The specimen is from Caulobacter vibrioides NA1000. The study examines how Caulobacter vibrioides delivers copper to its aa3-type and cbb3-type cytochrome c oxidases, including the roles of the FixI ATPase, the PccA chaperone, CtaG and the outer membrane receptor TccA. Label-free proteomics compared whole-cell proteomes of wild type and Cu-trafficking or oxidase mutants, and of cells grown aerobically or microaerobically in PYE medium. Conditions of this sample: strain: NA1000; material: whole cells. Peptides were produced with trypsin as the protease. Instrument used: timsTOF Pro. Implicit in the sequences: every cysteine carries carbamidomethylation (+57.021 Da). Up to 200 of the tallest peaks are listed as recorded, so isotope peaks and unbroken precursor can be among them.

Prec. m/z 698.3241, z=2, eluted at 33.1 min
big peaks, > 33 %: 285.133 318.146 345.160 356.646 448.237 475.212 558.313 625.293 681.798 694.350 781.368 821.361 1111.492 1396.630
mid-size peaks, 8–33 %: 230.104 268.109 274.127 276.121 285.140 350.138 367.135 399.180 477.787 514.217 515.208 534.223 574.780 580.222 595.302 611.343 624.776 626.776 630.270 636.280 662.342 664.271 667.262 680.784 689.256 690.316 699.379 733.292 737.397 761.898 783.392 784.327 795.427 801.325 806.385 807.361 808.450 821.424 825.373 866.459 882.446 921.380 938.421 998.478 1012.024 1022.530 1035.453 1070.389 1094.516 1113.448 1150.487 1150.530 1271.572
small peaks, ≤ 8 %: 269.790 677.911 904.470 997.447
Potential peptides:
1) FHNDTWFDSVK - firm, 99%
Modifications: none
Molecular formula: C65H86N16O19
Monoisotopic mass: 1394.6255 Da
Precursor error: +5.8 ppm
Share of listed intensity explained: 20%
Bond coverage: 7 of 10
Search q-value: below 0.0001
Protein match: TonB-dependent receptor (CCNA_02895, A0A0H3CBQ7)
Position in protein: 517-527
Species: Caulobacter vibrioides
Measured neutral mass: 1394.634 Da
Order not fixed by the main ion series: D8-K11
What each peak is: y9+ at 1111.492, b2+ at 285.133, y6+ at 781.368, y4+ at 448.237, y10++ at 624.776, b6+ at 801.325, b3+ at 399.180, y5+ at 595.302, y7+ at 882.446, y8+ at 997.447